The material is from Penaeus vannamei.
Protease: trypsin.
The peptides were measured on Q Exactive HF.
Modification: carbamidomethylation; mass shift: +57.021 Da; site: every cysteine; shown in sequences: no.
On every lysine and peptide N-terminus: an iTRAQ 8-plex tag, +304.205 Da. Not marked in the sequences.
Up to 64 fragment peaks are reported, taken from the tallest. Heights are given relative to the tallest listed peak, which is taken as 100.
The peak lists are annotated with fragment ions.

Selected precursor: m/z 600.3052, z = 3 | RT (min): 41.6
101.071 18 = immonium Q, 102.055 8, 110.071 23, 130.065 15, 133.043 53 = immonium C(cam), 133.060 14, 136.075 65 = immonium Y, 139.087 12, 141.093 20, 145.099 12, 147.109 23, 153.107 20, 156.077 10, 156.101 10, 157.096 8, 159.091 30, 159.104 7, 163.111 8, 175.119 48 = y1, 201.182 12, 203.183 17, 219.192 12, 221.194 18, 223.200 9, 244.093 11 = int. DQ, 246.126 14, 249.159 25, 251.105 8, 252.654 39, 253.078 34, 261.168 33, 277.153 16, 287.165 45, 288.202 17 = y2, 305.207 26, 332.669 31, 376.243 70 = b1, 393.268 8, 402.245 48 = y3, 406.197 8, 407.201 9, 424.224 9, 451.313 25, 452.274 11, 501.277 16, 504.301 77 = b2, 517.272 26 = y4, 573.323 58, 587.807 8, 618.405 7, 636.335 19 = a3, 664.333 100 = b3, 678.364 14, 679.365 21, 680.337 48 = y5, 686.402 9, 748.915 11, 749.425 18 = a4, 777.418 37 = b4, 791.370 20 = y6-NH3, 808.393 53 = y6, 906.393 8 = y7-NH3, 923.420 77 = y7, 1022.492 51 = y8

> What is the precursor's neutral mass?
Computed: 1797.894 Da. Method: (m/z − 1.00728) × 3.

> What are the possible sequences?
AQCIVDQYDNIR (confidence 99%)

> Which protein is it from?
Endothelin-converting enzyme 1 (C7M84_021305, A0A3R7LPK0), residues 670 to 681.